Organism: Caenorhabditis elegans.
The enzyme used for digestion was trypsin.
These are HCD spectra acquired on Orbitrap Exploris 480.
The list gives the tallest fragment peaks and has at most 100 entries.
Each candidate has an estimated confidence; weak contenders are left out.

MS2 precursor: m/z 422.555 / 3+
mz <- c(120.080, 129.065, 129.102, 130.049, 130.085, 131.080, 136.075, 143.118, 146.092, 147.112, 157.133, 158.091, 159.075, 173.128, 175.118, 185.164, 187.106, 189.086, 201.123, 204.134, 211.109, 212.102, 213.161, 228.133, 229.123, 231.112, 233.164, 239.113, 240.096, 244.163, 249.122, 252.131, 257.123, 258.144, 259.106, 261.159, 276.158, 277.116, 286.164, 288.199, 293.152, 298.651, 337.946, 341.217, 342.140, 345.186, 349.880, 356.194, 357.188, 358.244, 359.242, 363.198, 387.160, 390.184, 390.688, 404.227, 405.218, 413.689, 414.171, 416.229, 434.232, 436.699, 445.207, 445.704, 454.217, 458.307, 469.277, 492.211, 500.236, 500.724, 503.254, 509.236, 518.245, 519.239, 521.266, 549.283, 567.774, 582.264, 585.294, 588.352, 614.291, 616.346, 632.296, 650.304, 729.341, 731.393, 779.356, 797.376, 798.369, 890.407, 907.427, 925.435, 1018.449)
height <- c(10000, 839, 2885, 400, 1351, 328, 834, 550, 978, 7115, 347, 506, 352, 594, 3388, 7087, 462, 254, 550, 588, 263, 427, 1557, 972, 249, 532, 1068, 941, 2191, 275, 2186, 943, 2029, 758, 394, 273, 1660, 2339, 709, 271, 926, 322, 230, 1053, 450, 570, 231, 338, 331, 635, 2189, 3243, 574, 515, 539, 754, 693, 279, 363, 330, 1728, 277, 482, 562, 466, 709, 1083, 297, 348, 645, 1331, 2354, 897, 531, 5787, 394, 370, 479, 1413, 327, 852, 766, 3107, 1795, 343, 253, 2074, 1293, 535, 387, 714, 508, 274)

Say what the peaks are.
[(175.12, "y1"), (363.20, "y3"), (434.23, "y4"), (521.27, "y5"), (650.30, "y6"), (797.38, "y7"), (925.44, "y8"), (213.16, "b2"), (341.22, "b3"), (469.28, "b4"), (616.35, "b5"), (158.09, "y1-17"), (345.19, "y3-18"), (416.23, "y4-18"), (503.25, "y5-18"), (252.13, "y5-18^2+"), (632.30, "y6-18"), (779.36, "y7-18"), (390.18, "y7-18^2+"), (907.43, "y8-18"), (454.22, "y8-18^2+"), (518.25, "y9-18^2+"), (567.77, "y10-18^2+"), (185.16, "a2"), (588.35, "a5"), (131.08, "SA-28 internal"), (159.08, "SA internal"), (189.09, "ST internal"), (228.13, "VQ internal"), (249.12, "FE-28 internal"), (257.12, "QQ internal"), (259.11, "FE-18 internal"), (277.12, "FE internal"), (356.19, "VQQ internal"), (120.08, "imm. F")]

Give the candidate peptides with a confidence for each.
LVQQFESASTR
Est. probability: 99%

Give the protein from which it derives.
Vitellogenin-6 (vit-6, P18948), residues 523 to 533.